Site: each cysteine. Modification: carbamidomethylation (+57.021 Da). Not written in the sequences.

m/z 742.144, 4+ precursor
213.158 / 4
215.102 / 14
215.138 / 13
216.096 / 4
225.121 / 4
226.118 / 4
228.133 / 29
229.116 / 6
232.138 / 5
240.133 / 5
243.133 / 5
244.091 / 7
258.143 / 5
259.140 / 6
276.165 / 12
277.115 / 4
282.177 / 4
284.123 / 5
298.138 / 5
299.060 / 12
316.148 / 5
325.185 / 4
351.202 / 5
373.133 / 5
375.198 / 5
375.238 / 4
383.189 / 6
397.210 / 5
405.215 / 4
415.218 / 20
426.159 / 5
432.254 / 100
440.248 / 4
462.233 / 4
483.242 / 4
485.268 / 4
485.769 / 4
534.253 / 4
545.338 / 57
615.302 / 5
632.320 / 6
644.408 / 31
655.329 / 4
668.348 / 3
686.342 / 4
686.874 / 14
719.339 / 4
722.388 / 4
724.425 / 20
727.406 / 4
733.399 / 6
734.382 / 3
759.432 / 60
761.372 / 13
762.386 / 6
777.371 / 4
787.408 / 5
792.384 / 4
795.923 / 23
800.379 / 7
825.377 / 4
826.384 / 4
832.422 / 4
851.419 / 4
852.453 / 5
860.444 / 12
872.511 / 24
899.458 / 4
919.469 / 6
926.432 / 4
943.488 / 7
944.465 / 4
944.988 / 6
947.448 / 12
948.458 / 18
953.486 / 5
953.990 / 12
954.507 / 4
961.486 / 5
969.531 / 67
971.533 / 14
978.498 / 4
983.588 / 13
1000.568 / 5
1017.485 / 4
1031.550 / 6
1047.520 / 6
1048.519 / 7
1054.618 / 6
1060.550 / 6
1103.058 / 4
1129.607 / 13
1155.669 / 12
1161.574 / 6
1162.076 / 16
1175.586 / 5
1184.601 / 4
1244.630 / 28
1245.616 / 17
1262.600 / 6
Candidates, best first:
  NLFEKEVTVDSIFAKDEQIDVLGVTR (0.99)
PTMs: none
Calculated mass: 2964.5444 Da
Share of listed intensity explained: 61%
Source protein: 60S ribosomal protein L3 (PHATR_13361, B5Y405)
Taxon: Phaeodactylum tricornutum
Measured neutral mass: 2964.547 Da
Order taken from the database: N1-L2, E4-E6, T25-R26
Interpreted peaks: y2 +TR (276.165), y3 +V (375.238), y4 +G (432.254), y5 +L (545.338), y6 +V (644.408), y7 +D (759.432), y8 +I (872.511), y9 +Q (1000.568), y10 +E (1129.607), y11 +D (1244.630), y12²⁺ +K (686.874), y13²⁺ +A (722.388), y14²⁺ +F (795.923), y15²⁺ +I (852.453), y17²⁺ +DS (953.486), b2 +NL (228.133), b3 +F (375.198), b6 +EKE (761.372), b7 +V (860.444), b8 +T (961.486), b9 +V (1060.550), b10 +D (1175.586), b11 +S (1262.600), b18²⁺ (1047.520), b20²⁺ +ID (1161.574), y2-NH3 (259.140), y14-NH3²⁺ (787.408), y17-NH3²⁺ (944.988), b5-NH3 (615.302), b8-H2O (943.488), b8-NH3 (944.465), b11-NH3 (1245.616), internal VL (213.158), internal VD (215.102), internal EV (229.116), internal EK-H2O (240.133), internal EK (258.143), internal FE (277.115), internal TVD-H2O (298.138), internal TVD (316.148), internal DEQ (373.133), internal VTVD (415.218), internal FAKD (462.233), internal FEKE (534.253), b20²⁺ M+1 (1162.076)

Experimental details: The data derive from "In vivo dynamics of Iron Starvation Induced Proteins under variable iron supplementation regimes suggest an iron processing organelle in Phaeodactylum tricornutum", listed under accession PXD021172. The origin of the sample is Phaeodactylum tricornutum. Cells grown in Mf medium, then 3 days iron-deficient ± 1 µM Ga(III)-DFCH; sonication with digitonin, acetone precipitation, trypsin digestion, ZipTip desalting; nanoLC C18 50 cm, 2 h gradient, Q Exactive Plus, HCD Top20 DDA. Conditions of this sample: material: cells. The protease here was trypsin. What were the spectra measured on? Q Exactive Plus.